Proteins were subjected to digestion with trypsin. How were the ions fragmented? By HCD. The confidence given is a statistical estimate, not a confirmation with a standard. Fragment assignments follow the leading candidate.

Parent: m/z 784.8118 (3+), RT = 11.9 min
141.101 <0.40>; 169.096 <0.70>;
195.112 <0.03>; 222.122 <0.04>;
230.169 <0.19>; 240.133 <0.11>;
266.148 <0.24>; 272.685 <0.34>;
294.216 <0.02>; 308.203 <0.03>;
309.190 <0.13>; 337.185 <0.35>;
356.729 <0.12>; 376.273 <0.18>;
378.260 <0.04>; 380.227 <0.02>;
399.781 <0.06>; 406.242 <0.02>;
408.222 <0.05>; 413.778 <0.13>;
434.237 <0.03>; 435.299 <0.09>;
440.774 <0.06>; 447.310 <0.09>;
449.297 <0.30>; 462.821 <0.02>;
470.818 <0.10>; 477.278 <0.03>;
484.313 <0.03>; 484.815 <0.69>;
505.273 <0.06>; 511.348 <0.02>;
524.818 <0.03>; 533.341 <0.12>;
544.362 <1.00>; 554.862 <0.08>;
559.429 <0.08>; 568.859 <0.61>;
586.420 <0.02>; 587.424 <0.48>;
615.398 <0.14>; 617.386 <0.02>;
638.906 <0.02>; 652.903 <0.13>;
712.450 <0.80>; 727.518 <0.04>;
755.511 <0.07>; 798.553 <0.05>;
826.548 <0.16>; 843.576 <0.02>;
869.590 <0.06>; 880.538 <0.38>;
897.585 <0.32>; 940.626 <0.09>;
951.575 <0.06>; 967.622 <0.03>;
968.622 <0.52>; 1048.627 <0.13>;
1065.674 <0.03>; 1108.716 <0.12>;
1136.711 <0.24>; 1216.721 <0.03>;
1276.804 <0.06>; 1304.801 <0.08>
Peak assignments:
* 141.101 = int PA-CO
* 169.096 = int PA
* 230.169 = intact tag
* 240.133 = int PAA
* 266.148 = int PAP
* 272.685 = y_3(2+)
* 294.216 = b_1(2+)
* 308.203 = y_4(2+)
* 337.185 = int APAP
* 356.729 = y_5(2+)
* 376.273 = y_1
* 378.260 = b_3(2+)
* 413.778 = b_4(2+)
* 434.237 = int PAPAP
* 440.774 = y_7(2+)
* 447.310 = y_2
* 449.297 = b_5(2+)
* 484.815 = b_6(2+)
* 505.273 = int PAPAPA
* 524.818 = y_9(2+)
* 533.341 = b_7(2+)
* 544.362 = y_3
* 559.429 = a_1
* 568.859 = b_8(2+)
* 587.424 = b_1
* 615.398 = y_4
* 617.386 = b_9(2+)
* 652.903 = b_10(2+)
* 712.450 = y_5
* 727.518 = a_3
* 755.511 = b_3
* 798.553 = a_4
* 826.548 = b_4
* 869.590 = a_5
* 880.538 = y_7
* 897.585 = b_5
* 940.626 = a_6
* 951.575 = y_8
* 968.622 = b_6
* 1048.627 = y_9
* 1065.674 = b_7
* 1108.716 = a_8
* 1136.711 = b_8
* 1216.721 = y_11
* 1276.804 = a_10
* 1304.801 = b_10
Ranked matches:
* [+229.1629]-K[+229.1629]PAAAAPAPAPAPAPAPAK[+229.1629] (very high, 99%)
Elemental formula: C101[13C]12H185N24[15N]3O26
Intensity explained: 92%
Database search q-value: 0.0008
Precursor neutral mass: 2351.414 Da
Order not shown by the fragments: P2-A3, P13-A14